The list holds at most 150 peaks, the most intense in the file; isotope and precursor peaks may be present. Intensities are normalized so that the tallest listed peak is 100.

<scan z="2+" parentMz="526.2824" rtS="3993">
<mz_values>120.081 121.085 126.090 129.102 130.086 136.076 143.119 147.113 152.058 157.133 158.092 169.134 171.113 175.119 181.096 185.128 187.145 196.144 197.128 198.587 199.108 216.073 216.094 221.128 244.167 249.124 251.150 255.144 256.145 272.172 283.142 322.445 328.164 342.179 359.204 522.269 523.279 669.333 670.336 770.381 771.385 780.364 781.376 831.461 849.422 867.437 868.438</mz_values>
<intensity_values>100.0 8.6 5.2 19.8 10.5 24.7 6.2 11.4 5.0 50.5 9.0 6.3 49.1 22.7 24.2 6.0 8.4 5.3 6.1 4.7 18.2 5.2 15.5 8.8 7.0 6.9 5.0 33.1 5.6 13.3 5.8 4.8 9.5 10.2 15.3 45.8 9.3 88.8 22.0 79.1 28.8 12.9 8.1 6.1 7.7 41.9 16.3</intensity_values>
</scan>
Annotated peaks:
120.081 immonium F
121.085 immonium F isotope
136.076 immonium Y
157.133 a2
158.092 y1-NH3
171.113 internal-PT-CO
175.119 y1
181.096 internal-PT-H2O
185.128 b2
199.108 internal-PT
221.128 internal-TF-CO
249.124 internal-TF
255.144 y2-NH3
256.145 y2-NH3 isotope
272.172 y2
342.179 y3-NH3
359.204 y3
522.269 y4
669.333 y5
670.336 y5 isotope
770.381 y6
771.385 y6 isotope
849.422 y7-H2O
867.437 y7
868.438 y7 isotope
Hits: {"ALPTFYSPR": 0.99}
Monoisotopic mass: 1050.5498 Da
Share of listed intensity explained: 81%
Order taken from the database: A1-L2

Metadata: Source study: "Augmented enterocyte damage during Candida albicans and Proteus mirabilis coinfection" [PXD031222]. Organisms in this study: Candida albicans and Proteus mirabilis HI4320. The sample: strain: HI4320; medium: KBM cell culture medium; treatment: none (unconditioned medium); time: 5 h. Enzyme: trypsin. Spectra were acquired on Q Exactive HF.